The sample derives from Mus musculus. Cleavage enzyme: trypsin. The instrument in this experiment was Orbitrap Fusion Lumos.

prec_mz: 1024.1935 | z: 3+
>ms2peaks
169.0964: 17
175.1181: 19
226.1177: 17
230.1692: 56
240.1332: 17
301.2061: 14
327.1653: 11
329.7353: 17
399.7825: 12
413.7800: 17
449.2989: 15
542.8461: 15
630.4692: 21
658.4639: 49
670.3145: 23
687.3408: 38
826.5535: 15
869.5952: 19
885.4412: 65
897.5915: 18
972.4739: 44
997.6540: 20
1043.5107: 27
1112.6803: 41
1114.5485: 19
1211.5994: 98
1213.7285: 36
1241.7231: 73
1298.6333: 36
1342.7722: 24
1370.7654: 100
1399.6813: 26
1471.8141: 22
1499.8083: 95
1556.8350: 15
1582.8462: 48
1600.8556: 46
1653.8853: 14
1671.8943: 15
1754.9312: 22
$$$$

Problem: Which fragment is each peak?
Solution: 169.0964 int(PA), 175.1181 y1, 226.1177 int(PQ), 230.1692 tag ion, 240.1332 int(PAA), 301.2061 b1, 327.1653 int(TPQ), 329.7353 b2(2+), 413.7800 b4(2+), 449.2989 b5(2+), 630.4692 a2, 658.4639 b2, 670.3145 y6-NH3, 687.3408 y6, 826.5535 b4, 869.5952 a5, 885.4412 y8, 897.5915 b5, 972.4739 y9, 1043.5107 y10, 1112.6803 b7, 1114.5485 y11, 1211.5994 y12, 1213.7285 a8, 1241.7231 b8, 1298.6333 y13, 1342.7722 a9, 1370.7654 b9, 1399.6813 y14, 1471.8141 a10, 1499.8083 b10, 1582.8462 b11-H2O, 1600.8556 b11, 1653.8853 b12-H2O, 1671.8943 b12, 1754.9312 b13-H2O

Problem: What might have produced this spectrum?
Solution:
* [+229.1629]-AK[+229.1629]PAAQSEEETATSPAASPTPQSAER (confidence 0.99)

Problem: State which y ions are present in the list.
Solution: y1, y6, y8, y9, y10, y11, y12, y13 and y14.